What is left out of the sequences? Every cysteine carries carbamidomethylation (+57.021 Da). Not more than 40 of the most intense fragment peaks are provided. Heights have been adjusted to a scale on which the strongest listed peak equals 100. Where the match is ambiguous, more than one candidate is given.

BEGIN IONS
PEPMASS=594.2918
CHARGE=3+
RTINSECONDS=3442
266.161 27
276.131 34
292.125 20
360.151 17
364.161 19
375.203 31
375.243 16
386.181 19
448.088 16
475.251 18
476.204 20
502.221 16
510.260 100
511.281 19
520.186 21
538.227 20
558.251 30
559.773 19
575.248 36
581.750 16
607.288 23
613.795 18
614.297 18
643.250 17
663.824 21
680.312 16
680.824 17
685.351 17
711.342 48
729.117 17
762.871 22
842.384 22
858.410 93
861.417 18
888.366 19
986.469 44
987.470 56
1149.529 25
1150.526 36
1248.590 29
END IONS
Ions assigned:
- 266.161: y2-18
- 364.161: internal PEH
- 375.203: internal VFQ
- 510.260: y4
- 607.288: y5-17
- 680.312: y11-17^2+
- 711.342: y6
- 858.410: y7
- 986.469: y8
- 1149.529: y9
- 1248.590: y10
Likeliest peptide: ASVFQVYQFSNPEHK (high)
Modified residues: none
Error: -2.5 ppm
Matched intensity: 42%
Bonds covered: 6 of 14
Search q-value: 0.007
Measured neutral mass: 1779.854 Da
Order not shown by the fragments: A1-Q5, S10-N11, P12-K15

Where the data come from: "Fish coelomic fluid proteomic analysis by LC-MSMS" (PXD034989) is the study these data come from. The digest was prepared with trypsin. The instrument was timsTOF Pro.